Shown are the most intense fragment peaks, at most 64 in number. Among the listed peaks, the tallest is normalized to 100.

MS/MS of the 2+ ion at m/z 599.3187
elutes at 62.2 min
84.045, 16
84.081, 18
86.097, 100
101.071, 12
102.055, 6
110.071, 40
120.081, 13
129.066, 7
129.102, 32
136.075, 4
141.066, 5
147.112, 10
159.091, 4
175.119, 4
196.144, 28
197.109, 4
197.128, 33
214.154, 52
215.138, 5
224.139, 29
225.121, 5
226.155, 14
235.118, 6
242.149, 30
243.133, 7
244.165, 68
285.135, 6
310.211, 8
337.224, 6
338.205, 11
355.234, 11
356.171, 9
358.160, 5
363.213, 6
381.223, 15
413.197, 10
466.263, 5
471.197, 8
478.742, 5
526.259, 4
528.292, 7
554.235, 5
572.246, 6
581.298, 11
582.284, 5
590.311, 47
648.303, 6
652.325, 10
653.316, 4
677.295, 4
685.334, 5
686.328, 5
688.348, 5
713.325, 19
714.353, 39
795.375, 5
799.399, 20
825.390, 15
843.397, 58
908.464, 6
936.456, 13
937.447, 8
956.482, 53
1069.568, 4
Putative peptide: QLIEDAFHPK
ID confidence: 99%
Modified residues: none
Chemical formula: C55H84N14O16
Precursor mass error: +3.2 ppm
Intensity explained: 83%
Order not shown by the fragments: D5-A6
Peak assignments: 84.045 imm(E-18), 84.081 imm(K-17), 86.097 imm(L/I), 101.071 a1, 102.055 imm(E), 110.071 imm(H), 120.081 imm(F), 129.102 y1-18, 147.112 y1, 214.154 a2, 215.138 int(IE-28), 224.139 b2-18, 225.121 b2-17, 226.155 y2-18, 235.118 int(HP), 242.149 b2, 243.133 int(IE), 244.165 y2, 285.135 int(FH), 337.224 b3-18, 338.205 b3-17, 355.234 b3, 356.171 int(AFH), 358.160 int(IED), 363.213 y3-18, 381.223 y3, 413.197 y7-18(2+), 466.263 b4-18, 471.197 int(DAFH), 478.742 y8(2+), 526.259 b9(2+), 528.292 y4, 590.311 prec-18(2+), 652.325 b6-18, 653.316 b6-17, 714.353 y6, 799.399 b7-18, 825.390 y7-18, 843.397 y7, 936.456 b8-18, 937.447 b8-17, 956.482 y8, 1069.568 y9

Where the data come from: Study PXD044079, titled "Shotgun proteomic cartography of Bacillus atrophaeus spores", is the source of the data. The sample analysed here came from Bacillus atrophaeus ATCC 9372. The sample: strain: ATCC 9372; material: spores; extract: SDS-PAGE single band, trypsin digest. The protease here was trypsin. Data were collected on Q Exactive HF.